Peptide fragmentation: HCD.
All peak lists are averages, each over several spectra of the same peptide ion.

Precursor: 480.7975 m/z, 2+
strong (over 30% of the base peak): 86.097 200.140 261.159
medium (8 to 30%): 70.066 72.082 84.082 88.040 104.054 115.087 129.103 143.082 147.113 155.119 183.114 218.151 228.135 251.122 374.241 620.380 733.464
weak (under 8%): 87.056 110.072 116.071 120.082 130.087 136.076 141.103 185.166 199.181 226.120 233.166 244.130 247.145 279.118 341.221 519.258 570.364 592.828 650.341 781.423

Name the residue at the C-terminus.
That is lysine (K).

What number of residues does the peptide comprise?
Residues: 8.

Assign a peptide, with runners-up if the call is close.
NIIFVINK
Posterior probability: 0.99

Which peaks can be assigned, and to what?
147.11	y(1)
261.16	y(2)
374.24	y(3)
620.38	y(5)
733.46	y(6)
228.14	b(2)
341.22	b(3)
129.10	y(1)-H2O
130.09	y(1)-NH3
244.13	y(2)-NH3
87.06	a(1)
200.14	a(2)
247.15	int(FV)
72.08	V immonium
84.08	K-NH3 immonium
86.10	L/I immonium
120.08	F immonium

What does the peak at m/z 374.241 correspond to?
m/z 374.241 is assigned as y(3), that is, the last 3 residues (INK), charge 1+.

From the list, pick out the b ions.
b2 and b3.

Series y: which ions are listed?
y1, y2, y3, y5 and y6.